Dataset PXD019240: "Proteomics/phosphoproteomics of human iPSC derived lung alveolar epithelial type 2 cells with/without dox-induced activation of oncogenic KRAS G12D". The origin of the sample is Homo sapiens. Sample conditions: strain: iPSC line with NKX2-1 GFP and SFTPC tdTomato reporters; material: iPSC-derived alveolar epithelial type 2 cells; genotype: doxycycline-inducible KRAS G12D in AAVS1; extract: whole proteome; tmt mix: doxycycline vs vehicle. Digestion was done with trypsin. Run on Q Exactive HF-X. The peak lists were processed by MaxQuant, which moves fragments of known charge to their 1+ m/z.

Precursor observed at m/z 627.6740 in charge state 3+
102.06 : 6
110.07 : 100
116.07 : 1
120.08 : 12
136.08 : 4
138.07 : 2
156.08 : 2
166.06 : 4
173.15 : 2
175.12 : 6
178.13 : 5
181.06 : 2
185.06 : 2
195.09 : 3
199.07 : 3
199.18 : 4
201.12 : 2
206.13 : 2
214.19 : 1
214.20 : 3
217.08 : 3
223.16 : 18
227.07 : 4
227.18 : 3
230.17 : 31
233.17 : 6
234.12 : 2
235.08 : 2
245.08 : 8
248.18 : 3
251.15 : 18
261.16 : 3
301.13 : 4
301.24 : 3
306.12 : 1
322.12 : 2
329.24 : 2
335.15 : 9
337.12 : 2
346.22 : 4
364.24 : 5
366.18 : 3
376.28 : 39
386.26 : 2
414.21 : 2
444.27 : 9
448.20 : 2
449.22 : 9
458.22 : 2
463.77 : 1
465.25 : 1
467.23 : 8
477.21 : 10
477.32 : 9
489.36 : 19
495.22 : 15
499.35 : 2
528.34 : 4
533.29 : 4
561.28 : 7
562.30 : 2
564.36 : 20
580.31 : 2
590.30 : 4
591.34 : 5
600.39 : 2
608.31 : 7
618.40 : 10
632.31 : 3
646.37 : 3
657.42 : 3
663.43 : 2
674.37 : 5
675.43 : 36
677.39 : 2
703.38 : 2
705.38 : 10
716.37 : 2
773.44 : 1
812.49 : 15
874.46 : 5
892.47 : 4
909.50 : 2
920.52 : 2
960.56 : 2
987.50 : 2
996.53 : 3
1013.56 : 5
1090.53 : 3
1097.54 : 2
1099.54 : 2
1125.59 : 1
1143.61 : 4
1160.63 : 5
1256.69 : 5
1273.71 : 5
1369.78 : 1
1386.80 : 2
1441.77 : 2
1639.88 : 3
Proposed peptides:
* EDLHILFSNHGEIK[TMT6plex] | 0.99
Modifications: a TMT 6/10/11-plex tag on K14
Formula: C82[13C]4H134N21[15N]O25
Monoisotopic mass: 1879.9995 Da
Mass error: +0.4 ppm
Intensity explained: 68%
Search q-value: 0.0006
Source protein: Lupus La protein (SSB, P05455)
Order not fixed by the main ion series: E1-D2, L3-H4
Explained peaks:
102.06  a1
110.07  imm H
120.08  imm F
195.09  internal-HG
199.18  internal-IL-CO
217.08  a2
223.16  internal-LH-CO
227.07  b2-H2O
227.18  internal-IL
230.17  tag ion
233.17  internal-LF-CO
245.08  b2
251.15  internal-LH
261.16  internal-LF
364.24  internal-LHI
366.18  internal-DLH
376.28  y1
463.77  y6^2
467.23  a4
477.21  b4-H2O
489.36  y2
495.22  b4
580.31  a5
590.30  b5-H2O
600.39  y3-H2O
608.31  b5
618.40  y3
632.31  b11^2
657.42  y4-H2O
675.43  y4
703.38  b6-H2O
812.49  y5
909.50  y6-NH3
996.53  y7-NH3
1013.56  y7
1143.61  y8-NH3
1160.63  y8
1256.69  y9-NH3
1273.71  y9
1369.78  y10-NH3
1386.80  y10